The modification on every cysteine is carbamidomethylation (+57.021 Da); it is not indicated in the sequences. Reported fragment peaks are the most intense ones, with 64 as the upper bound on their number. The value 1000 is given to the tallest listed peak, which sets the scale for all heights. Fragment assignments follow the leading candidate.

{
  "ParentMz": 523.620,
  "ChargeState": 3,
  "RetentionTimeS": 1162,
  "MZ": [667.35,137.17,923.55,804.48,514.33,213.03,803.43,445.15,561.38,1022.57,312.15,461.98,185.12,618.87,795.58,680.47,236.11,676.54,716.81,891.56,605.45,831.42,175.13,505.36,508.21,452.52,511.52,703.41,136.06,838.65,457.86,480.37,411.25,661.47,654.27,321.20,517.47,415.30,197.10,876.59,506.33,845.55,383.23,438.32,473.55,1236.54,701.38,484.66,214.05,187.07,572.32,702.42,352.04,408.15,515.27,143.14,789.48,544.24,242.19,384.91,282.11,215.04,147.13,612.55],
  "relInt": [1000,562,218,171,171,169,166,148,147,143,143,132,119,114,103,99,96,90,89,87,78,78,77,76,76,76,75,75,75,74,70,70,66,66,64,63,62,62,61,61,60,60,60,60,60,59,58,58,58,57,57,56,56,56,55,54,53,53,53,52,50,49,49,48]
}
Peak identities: 185.12 y1 | 415.30 y3 | 544.24 y4 | 680.47 y5 | 795.58 y6 | 923.55 y7 | 1022.57 y8 | 561.38 y9^2 | 1236.54 y10 | 618.87 y10^2 | 667.35 y11^2 | 236.11 b2 | 445.15 b8^2
Interpretation: VK[+8.0142]PDVVQDK[+8.0142]ETER[+10.0083]
Confidence: confident, 99%
Mods: a heavy SILAC label on K2, a heavy SILAC label on K9 and a heavy SILAC label on R13
Elemental formula: C47[13C]18H111N11[15N]8O24
Share of listed intensity explained: 35%
Backbone bonds with an ion: 10 of 12
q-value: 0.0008
From protein: RRP15-like protein (RRP15, Q9Y3B9)
Position in protein: 148-160
Species: Homo sapiens
Precursor neutral mass: 1567.838 Da

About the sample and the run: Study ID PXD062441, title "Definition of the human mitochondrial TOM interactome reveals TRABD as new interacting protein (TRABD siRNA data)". The origin of the sample is Homo sapiens. The sample: strain: HEK293 Flp-In T-REx; material: whole cell lysate; medium: SILAC DMEM high glucose with 10% dialyzed FBS; time: 72 h after siRNA transfection; silac mix: TRABD siRNA versus non-targeting siRNA. Proteolysis: trypsin. Peptides were fragmented with HCD and the spectra were recorded on Orbitrap Ascend. The fragment scans are low resolution (about ±0.5 m/z).